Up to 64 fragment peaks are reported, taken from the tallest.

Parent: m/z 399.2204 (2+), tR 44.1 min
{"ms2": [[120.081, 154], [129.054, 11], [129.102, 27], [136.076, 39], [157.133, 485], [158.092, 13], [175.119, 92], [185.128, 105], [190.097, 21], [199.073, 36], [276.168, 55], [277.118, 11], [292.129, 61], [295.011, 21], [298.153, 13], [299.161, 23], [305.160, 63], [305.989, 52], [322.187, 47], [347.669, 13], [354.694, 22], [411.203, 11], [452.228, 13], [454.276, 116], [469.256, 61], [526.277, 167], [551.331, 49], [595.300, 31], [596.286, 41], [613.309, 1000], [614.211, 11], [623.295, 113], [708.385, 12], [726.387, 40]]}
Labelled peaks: 120.081 [F immonium] | 157.133 [a2] | 158.092 [y1-NH3] | 175.119 [y1] | 185.128 [b2] | 292.129 [internal-SGF] | 298.153 [y5-H2O^2] | 305.160 [y2-NH3] | 322.187 [y2] | 354.694 [y6-H2O^2] | 452.228 [y3-NH3] | 469.256 [y3] | 526.277 [y4] | 595.300 [y5-H2O] | 596.286 [y5-NH3] | 613.309 [y5] | 708.385 [y6-H2O] | 726.387 [y6]
Assignment: ALSGFFR [confident]
PTMs: none; Formula: C38H56N10O9; Mass error: +3.8 ppm; Share of listed intensity explained: 80%; Cleavages seen: 6 of 6; Measured neutral mass: 796.426 Da

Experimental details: The sample comes from Homo sapiens. Protease for the digest: trypsin. Acquired with HCD fragmentation.